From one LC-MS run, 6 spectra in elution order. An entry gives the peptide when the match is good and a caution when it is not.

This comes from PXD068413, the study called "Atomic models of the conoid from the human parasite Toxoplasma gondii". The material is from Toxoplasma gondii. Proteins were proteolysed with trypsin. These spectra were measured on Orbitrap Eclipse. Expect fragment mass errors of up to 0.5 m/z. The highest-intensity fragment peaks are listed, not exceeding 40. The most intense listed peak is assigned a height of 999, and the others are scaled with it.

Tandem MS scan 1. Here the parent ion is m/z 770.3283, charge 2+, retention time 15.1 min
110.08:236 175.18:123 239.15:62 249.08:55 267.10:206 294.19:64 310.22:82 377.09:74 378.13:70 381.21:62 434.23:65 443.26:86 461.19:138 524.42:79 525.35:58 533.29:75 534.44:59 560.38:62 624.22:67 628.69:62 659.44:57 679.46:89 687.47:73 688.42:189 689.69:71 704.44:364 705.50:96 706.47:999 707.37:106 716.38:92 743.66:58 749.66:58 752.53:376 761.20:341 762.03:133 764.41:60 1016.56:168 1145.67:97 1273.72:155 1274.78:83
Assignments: none
Top hit: no reliable match
Precursor neutral mass: 1538.642 Da

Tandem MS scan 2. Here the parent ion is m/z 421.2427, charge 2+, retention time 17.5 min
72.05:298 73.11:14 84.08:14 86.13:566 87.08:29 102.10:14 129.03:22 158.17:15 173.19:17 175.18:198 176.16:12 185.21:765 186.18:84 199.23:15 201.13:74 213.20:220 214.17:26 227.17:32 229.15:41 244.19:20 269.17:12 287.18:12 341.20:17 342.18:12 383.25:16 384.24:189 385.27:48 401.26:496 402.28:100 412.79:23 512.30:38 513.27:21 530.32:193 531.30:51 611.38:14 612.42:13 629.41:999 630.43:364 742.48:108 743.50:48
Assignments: {"175.18": "y1 +R", "401.26": "y3 +PE", "530.32": "y4 +E", "629.41": "y5 +V", "742.48": "y6 +I", "213.20": "b2 +VI", "384.24": "y3-NH3", "512.30": "y4-H2O", "185.21": "a2", "86.13": "immonium L/I", "385.27": "y3-NH3 iso1", "402.28": "y3 iso1", "531.30": "y4 iso1", "630.43": "y5 iso1", "743.50": "y6 iso1"}
Top hit: VIVEPER
Chance of being right: 90%
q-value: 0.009; Species: Toxoplasma gondii; Precursor neutral mass: 840.471 Da

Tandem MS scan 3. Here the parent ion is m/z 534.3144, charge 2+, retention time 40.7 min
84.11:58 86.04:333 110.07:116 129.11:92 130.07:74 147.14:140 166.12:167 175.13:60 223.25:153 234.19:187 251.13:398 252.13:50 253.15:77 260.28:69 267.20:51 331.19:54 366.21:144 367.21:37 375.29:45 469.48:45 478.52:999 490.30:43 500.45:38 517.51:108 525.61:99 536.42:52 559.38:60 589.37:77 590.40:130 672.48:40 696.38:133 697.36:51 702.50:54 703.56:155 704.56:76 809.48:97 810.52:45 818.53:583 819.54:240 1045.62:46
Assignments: {"147.14": "y1 +K", "234.19": "y2 +S", "260.28": "y5++ +ITA", "590.40": "y6 +A", "251.13": "b2 +LH", "129.11": "y1-H2O", "223.25": "a2", "525.61": "parent-H2O++", "110.07": "immonium H"}
Top hit: LHLNAITASK
Chance of being right: 85%
Could also be: other 15%
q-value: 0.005; Species: Toxoplasma gondii; Precursor neutral mass: 1066.614 Da

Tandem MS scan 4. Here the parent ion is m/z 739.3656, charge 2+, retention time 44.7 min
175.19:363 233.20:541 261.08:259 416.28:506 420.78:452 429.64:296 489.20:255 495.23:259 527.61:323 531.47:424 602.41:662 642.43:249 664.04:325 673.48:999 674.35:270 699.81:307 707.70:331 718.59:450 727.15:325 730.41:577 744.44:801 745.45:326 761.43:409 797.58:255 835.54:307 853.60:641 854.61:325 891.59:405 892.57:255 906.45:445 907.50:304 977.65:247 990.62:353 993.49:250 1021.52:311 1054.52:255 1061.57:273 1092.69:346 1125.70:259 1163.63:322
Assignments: {"175.19": "y1 +R", "835.54": "y8", "906.45": "y9 +A", "977.65": "y10 +A", "642.43": "b8", "489.20": "y4-H2O or y10++", "907.50": "y9 iso1"}
Top hit: TAAANAAAGAAENAFR selected as M+1
Chance of being right: 70%
Could also be: other 30%
Precursor neutral mass: 1476.717 Da (M+1 peak)

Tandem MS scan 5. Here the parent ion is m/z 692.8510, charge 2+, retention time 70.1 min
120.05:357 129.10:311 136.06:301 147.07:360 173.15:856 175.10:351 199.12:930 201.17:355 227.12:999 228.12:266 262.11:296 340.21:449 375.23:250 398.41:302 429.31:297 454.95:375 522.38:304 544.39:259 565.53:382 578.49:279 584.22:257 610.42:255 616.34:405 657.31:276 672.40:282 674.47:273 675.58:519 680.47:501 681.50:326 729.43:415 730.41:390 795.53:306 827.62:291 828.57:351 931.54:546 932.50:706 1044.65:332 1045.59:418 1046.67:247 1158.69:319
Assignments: none
Top hit: unidentified
Precursor neutral mass: 1383.687 Da

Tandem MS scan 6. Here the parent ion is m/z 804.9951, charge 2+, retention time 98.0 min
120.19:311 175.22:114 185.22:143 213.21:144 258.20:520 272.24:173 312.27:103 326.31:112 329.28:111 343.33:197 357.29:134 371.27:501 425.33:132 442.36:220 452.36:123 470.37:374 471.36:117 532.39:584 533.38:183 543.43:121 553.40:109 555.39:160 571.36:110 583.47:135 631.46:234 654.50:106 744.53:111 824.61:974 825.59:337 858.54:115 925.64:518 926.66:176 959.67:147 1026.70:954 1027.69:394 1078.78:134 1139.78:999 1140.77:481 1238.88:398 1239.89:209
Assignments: none
Top hit: no confident match
Precursor neutral mass: 1607.976 Da